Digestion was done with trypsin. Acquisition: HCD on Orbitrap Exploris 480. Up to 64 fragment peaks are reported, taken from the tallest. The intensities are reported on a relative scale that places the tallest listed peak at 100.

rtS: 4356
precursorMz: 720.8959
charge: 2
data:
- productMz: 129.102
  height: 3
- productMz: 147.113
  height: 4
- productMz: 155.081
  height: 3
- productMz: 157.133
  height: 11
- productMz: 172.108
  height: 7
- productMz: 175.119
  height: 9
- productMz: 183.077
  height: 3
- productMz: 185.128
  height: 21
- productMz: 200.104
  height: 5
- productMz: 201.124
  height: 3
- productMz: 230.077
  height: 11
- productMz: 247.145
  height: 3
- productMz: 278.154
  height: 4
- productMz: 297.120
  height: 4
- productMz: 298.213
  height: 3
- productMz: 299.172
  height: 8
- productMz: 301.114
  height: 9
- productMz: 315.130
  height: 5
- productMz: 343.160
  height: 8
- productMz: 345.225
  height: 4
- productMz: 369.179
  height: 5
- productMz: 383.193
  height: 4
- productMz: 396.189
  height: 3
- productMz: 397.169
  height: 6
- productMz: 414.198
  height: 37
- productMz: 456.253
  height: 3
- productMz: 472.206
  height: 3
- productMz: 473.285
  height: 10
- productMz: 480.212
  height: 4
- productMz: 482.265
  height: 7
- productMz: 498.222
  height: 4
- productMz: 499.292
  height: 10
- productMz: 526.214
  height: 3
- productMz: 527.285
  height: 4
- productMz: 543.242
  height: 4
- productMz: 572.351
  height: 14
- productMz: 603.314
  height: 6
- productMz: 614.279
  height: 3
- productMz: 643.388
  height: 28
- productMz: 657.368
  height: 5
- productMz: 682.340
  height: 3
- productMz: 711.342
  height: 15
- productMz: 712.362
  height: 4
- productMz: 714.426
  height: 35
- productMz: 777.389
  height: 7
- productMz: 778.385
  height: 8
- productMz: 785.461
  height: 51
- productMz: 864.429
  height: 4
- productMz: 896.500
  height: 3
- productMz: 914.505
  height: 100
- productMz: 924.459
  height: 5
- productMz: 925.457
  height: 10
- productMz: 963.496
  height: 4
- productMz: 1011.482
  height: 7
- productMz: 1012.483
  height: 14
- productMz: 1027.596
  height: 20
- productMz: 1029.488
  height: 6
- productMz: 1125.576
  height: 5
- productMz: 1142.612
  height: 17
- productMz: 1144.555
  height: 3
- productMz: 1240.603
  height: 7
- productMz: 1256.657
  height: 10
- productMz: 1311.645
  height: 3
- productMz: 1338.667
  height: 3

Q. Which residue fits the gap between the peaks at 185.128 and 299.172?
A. Difference 114.044, in line with asparagine (N) (residue mass 114.043).

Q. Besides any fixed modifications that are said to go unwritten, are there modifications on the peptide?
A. No, none to report.

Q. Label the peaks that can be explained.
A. 157.13: a2+ | 172.11: int. QA-CO | 175.12: y1+ | 185.13: b2+ | 200.10: int. QA | 230.08: int. ND | 299.17: b3+ | 301.11: int. AND | 343.16: int. NDI | 345.23: y3+ | 396.19: b4-H2O+ | 397.17: b4-NH3+ | 414.20: b4+ | 456.25: y4-NH3+ | 472.21: int. NDIE | 473.29: y4+ | 527.29: b5+ | 572.35: y5+ | 643.39: y6+ | 714.43: y7+ | 785.46: y8+ | 896.50: y9-H2O+ | 914.51: y9+ | 1027.60: y10+ | 1142.61: y11+ | 1256.66: y12+

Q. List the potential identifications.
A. LANDIEAAAVQAVR - very strong, 99%

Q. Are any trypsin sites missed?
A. The peptide contains none.